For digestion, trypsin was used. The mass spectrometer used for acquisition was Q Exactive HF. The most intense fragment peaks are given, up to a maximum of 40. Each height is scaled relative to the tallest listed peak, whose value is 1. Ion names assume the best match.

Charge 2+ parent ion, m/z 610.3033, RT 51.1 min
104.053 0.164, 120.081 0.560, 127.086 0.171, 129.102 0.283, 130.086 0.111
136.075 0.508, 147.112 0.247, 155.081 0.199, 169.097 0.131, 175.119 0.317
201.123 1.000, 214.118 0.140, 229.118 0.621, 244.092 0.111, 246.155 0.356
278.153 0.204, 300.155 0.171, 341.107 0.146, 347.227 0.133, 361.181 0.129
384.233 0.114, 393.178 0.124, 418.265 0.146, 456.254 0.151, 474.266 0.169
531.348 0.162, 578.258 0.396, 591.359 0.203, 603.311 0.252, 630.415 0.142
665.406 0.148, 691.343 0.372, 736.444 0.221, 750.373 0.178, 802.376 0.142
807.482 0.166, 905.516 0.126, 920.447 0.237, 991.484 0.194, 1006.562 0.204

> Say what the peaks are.
104.053 [Imm-M]; 129.102 [y1-H2O+]; 130.086 [y1-NH3+]; 147.112 [y1+]; 201.123 [a2+]; 229.118 [b2+]; 244.092 [int. QD]; 278.153 [y2+]; 300.155 [b3+]; 393.178 [y3+]; 578.258 [y5+]; 691.343 [y6+]; 802.376 [y7-NH3+]; 920.447 [y8+]; 991.484 [y9+]

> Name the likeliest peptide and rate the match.
1. DLATQLGQDMK, 99%
Likely interfering peptide: LNRLPAAASGDMVLATVK, charge 3, m/z 609.68; its peaks: 347.227 [y3+]; 384.233 [b3+]; 418.265 [y4+]; 531.348 [y5+]; 630.415 [y6+]; 665.406 [b6+]; 736.444 [b7+]; 807.482 [b8+]